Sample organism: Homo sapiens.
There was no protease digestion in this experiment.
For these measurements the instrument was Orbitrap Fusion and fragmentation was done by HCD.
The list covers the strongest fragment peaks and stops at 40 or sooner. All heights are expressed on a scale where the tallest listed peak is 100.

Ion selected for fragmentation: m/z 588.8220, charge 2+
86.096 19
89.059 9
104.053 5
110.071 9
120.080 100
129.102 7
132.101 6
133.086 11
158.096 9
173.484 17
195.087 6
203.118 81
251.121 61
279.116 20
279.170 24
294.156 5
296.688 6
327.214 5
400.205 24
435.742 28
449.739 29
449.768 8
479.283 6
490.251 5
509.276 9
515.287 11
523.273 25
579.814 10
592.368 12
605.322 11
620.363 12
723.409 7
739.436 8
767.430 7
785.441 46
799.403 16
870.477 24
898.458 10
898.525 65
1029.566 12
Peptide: FMLGRHGVFL (high, 99%)
Mods: none
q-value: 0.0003
Organism: Homo sapiens
Order not fixed by the main ion series: G4-R5, H6-G7
Labelled peaks: imm F = 120.08 | y8 = 898.53 | a2 = 251.12 | y7 = 785.44 | b8 2+ = 449.74 | b9 2+ = 523.27 | y2 = 279.17 | b7 2+ = 400.21 | b2 = 279.12 | imm L/I = 86.10 | b7 = 799.40 | y9 = 1029.57 | y9 2+ = 515.29 | b5 = 605.32 | precursor-H2O 2+ = 579.81 | imm H = 110.07 | y8 2+ = 449.77 | y1 = 132.10 | internal HG = 195.09 | internal HGV = 294.16 | imm M = 104.05 | internal LGR = 327.21